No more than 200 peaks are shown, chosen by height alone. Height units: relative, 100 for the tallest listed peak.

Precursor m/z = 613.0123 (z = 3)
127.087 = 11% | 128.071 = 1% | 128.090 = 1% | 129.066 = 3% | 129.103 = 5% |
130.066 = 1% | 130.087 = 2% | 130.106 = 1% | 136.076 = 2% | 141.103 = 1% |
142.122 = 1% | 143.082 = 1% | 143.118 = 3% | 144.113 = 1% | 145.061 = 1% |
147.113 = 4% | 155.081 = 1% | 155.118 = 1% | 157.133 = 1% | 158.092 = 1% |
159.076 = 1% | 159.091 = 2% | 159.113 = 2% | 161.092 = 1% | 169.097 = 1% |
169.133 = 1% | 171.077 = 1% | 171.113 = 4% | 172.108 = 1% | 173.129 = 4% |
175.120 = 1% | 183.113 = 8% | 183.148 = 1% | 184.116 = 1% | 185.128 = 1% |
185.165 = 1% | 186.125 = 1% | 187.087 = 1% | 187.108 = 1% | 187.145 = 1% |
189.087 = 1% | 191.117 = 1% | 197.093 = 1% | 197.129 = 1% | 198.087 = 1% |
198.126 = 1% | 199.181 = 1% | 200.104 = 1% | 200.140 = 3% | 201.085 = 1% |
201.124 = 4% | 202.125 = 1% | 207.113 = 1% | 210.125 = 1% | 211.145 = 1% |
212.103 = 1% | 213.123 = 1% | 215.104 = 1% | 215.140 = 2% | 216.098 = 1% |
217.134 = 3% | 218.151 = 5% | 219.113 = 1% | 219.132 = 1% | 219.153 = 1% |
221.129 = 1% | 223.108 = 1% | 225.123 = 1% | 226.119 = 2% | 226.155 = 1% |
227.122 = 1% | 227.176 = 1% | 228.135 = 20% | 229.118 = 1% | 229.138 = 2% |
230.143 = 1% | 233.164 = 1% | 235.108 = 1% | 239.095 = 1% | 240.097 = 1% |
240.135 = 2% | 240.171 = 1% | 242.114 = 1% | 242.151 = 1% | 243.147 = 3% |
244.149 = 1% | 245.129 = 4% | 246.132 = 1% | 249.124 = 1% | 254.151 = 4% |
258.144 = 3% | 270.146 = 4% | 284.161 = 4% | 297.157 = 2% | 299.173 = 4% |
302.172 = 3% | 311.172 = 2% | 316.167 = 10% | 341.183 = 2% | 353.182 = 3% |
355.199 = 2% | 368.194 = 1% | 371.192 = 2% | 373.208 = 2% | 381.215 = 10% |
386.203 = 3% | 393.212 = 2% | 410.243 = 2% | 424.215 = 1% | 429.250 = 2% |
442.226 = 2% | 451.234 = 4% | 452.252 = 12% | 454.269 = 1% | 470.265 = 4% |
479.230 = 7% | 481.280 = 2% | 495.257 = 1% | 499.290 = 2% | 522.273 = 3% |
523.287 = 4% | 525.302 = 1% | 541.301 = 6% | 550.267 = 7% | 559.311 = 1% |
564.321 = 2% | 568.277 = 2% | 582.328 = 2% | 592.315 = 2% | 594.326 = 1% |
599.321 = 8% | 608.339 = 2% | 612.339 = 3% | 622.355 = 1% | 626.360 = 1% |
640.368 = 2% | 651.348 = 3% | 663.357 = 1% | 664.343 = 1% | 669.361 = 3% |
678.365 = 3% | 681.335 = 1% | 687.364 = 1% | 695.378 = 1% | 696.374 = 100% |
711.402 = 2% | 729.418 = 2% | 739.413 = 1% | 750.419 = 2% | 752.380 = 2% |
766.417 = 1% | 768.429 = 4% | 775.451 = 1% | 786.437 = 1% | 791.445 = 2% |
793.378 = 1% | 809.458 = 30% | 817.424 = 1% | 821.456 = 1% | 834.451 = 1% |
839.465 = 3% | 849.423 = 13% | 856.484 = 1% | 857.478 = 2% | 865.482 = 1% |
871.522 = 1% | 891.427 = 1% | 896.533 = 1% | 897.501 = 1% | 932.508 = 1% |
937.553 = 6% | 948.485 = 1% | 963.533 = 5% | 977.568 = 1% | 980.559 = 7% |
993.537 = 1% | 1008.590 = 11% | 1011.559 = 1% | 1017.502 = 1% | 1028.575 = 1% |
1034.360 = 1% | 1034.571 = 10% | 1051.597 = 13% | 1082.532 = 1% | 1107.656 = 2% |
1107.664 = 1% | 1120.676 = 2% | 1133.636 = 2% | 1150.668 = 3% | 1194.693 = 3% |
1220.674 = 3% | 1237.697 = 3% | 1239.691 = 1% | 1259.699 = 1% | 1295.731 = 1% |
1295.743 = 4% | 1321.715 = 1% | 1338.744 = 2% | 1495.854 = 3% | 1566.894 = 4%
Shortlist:
1. GAVASLTSVAK(+43.01)LPFAYAK, 90%
PTMs: carbamylation on K11
Matched intensity: 65%
Cleavages seen: 16 of 17
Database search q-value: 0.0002
Observed mass: 1836.015 Da
Stretches of unproven order: G1-A2
Fragment matches: 129.066 b2; 129.103 y1-H2O; 130.087 y1-NH3; 130.106 y1-H2O isotope; 136.076 Y immonium; 143.118 internal AV-CO; 147.113 y1; 159.076 internal AS; 159.113 internal SV-CO; 161.092 internal TS-CO; 169.097 internal SV-H2O; 171.077 internal TS-H2O; 171.113 internal AV; 183.148 internal LP-CO; 187.108 internal SV; 187.145 internal LT-CO; 189.087 internal TS; 191.117 internal FA-CO; 197.129 internal LT-H2O; 200.140 a3; 201.124 y2-NH3; 202.125 y2-NH3 isotope; 207.113 internal AY-CO; 210.125 b3-H2O; 211.145 internal LP; 215.140 internal LT; 217.134 internal PF-CO; 218.151 y2; 219.113 internal FA; 219.153 y2 isotope; 228.135 b3; 229.138 b3 isotope; 230.143 b3 2nd isotope; 235.108 internal AY; 240.135 internal VAS-H2O; 242.151 internal AVA; 243.147 internal AK(+43.01); 244.149 internal AK(+43.01) isotope; 245.129 internal PF; 246.132 internal PF isotope; 258.144 internal VAS; 284.161 internal SLT-H2O; 299.173 b4; 302.172 internal SLT; 316.167 internal PFA; 368.194 b5-H2O; 373.208 internal ASLT; 381.215 y3; 386.203 b5; 429.250 internal SVAK(+43.01); 452.252 y4; 479.230 internal PFAY; 481.280 b6-H2O; 499.290 b6; 550.267 internal PFAYA; 582.328 b7-H2O; 599.321 y5; 669.361 b8-H2O; 687.364 b8; 696.374 y6; 768.429 b9-H2O; 786.437 b9; 809.458 y7; 839.465 b10-H2O; 857.478 b10; 963.533 y8-NH3; 980.559 y8; 1011.559 b11-NH3; 1028.575 b11; 1034.571 y9-NH3; 1051.597 y9; 1133.636 y10-NH3; 1150.668 y10; 1237.697 y11; 1321.715 y12-NH3; 1338.744 y12

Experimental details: Material from Enterobacter cloacae was analysed. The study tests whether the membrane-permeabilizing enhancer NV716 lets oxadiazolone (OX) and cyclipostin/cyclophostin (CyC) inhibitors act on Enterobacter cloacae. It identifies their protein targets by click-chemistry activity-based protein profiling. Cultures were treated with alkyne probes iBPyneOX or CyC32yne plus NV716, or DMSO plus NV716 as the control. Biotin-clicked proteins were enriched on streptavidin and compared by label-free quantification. Sample conditions: strain: ATCC 23355; material: cell lysate; extract: streptavidin enrichment of click-labelled proteins. The proteins had been digested by trypsin. MS instrument: Q Exactive Plus. The software merged each recognised isotope cluster into one peak at charge 1.